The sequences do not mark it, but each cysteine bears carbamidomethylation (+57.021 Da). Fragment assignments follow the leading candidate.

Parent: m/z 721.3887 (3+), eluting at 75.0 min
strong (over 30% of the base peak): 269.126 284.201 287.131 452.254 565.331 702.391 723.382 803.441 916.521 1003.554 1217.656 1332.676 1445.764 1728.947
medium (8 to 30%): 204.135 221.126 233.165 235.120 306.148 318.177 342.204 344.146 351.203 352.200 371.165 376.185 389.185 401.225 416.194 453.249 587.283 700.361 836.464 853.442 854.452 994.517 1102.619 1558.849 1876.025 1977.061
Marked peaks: {"y2": 204.14, "b3-H2O": 269.13, "b3": 287.13, "internal ILD": 342.20, "internal LDD": 344.15, "y3": 351.20, "internal LTH": 352.20, "b4-H2O": 416.19, "y4": 452.25, "y5": 565.33, "b6-NH3": 587.28, "b7-NH3": 700.36, "y6": 702.39, "y13(2+)": 723.38, "y7": 803.44, "y15(2+)": 836.46, "y8": 916.52, "y9": 1003.55, "y10": 1102.62, "y11": 1217.66, "y12": 1332.68, "y13": 1445.76, "y14": 1558.85, "y16": 1728.95, "y17": 1876.03, "y18": 1977.06}
Leading candidate: ANTFGLILDDVSLTHLTFGK
Certainty: 0.99
Mods: none | Formula: C99H156N24O30 | Calculated monoisotopic mass: 2161.1419 Da | Precursor mass error: +1.1 ppm | Explained intensity: 77% | Cleavages seen: 17 of 19 | Measured neutral mass: 2161.144 Da | Stretches of unproven order: A1-N2, G19-K20

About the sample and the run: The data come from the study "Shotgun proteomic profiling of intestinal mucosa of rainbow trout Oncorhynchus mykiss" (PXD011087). The sample analysed here came from Oncorhynchus mykiss. Experimental condition: material: posterior intestinal mucosa; treatment: Yersinia ruckeri biotype 2 (A7959-11) bath exposure; time: 3 days post exposure; extract: FASP tryptic digest. The digestion used trypsin. Instrument: TripleTOF 5600.